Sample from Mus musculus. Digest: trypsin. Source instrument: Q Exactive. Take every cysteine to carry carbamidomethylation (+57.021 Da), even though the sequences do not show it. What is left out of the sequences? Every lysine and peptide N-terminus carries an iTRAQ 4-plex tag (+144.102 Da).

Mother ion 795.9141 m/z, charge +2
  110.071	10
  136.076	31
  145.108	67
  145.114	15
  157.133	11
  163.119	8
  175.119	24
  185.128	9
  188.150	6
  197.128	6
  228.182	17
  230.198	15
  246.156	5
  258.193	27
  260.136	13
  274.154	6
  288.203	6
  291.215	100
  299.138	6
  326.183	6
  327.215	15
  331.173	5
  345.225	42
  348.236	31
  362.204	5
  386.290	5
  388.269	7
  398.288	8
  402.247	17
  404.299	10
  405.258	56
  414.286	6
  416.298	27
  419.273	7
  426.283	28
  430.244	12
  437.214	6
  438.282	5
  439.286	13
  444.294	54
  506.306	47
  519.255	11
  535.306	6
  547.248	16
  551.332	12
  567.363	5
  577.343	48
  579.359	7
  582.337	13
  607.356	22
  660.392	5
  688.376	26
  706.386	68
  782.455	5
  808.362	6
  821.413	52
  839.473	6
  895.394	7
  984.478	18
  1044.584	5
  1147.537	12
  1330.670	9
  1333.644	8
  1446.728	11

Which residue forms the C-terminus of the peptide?
Lysine [K].

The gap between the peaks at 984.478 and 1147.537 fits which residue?
Peak-to-peak difference 163.059; matches tyrosine (Y), residue mass 163.063.

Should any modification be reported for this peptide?
Yes. Reportable: deamidation on N6.

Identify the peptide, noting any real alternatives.
ISVYYN(deam)EATGGK, 99%

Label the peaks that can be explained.
136.076 (Y immonium), 145.108 (cleaved tag), 230.198 (a1), 258.193 (b1), 291.215 (y1), 327.215 (b2-H2O), 345.225 (b2), 348.236 (y2), 405.258 (y3), 416.298 (a3), 426.283 (b3-H2O), 444.294 (b3), 506.306 (y4), 577.343 (y5), 579.359 (a4), 607.356 (b4), 688.376 (y6-H2O), 706.386 (y6), 821.413 (y7), 984.478 (y8), 1147.537 (y9), 1333.644 (y11)

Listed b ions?
b1, b2, b3 and b4.

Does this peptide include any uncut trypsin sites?
Zero missed sites.

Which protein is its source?
Tubulin beta-5 chain (Tubb5, P99024), residues 47 to 58.